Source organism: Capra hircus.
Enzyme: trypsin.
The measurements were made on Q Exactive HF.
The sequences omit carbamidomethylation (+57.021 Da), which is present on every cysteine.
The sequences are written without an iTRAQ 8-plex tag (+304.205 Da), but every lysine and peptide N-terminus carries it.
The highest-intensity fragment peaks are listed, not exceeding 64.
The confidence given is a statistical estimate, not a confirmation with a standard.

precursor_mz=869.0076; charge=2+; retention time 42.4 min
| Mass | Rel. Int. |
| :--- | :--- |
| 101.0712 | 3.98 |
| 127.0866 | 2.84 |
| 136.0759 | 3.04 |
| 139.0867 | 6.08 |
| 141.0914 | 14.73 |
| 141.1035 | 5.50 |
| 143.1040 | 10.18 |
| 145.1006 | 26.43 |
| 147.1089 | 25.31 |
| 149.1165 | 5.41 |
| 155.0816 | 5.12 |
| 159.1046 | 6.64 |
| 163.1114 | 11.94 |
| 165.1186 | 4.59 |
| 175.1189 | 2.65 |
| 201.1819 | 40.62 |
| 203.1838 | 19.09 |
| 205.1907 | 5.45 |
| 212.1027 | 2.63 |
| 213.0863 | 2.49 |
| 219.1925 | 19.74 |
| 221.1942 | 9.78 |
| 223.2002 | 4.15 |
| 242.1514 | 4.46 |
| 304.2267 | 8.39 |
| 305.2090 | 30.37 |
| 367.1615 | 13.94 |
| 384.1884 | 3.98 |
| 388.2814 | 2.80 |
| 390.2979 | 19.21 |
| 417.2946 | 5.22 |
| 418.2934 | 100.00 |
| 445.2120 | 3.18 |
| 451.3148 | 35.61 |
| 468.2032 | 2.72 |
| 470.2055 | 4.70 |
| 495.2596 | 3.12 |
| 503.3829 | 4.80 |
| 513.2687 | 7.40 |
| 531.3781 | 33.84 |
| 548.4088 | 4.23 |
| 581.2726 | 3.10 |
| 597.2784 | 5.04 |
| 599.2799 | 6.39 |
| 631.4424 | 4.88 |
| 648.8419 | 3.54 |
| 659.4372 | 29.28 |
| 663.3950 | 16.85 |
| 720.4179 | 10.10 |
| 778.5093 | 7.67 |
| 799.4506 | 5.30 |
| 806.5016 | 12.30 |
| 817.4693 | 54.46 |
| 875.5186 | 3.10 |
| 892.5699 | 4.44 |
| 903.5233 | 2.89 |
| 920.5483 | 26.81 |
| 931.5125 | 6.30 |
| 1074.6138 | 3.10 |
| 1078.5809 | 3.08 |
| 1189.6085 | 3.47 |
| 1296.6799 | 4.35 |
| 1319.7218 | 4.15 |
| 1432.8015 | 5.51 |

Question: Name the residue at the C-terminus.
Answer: Lysine, i.e. K.

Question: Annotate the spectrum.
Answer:
| m/z | ion |
|---|---|
| 451.31 | y1 |
| 663.40 | y3 |
| 720.42 | y4 |
| 817.47 | y5 |
| 931.51 | y6 |
| 1078.58 | y7 |
| 1319.72 | y9 |
| 418.29 | b1 |
| 531.38 | b2 |
| 659.44 | b3 |
| 806.50 | b4 |
| 920.55 | b5 |
| 1074.61 | b7 |
| 1189.61 | y8-NH3 |
| 903.52 | b5-NH3 |
| 390.30 | a1 |
| 503.38 | a2 |
| 631.44 | a3 |
| 778.51 | a4 |
| 127.09 | int. PG-CO |
| 155.08 | int. PG |
| 212.10 | int. NP |
| 213.09 | int. PD |
| 242.15 | int. IQ |
| 367.16 | int. PGPD |
| 101.07 | Imm-Q |
| 305.21 | tag ion |

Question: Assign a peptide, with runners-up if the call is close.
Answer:
1. IIQFNPGPDK [99%]

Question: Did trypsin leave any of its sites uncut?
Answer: Count: 0.

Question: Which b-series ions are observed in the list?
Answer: b1, b2, b3, b4, b5 and b7.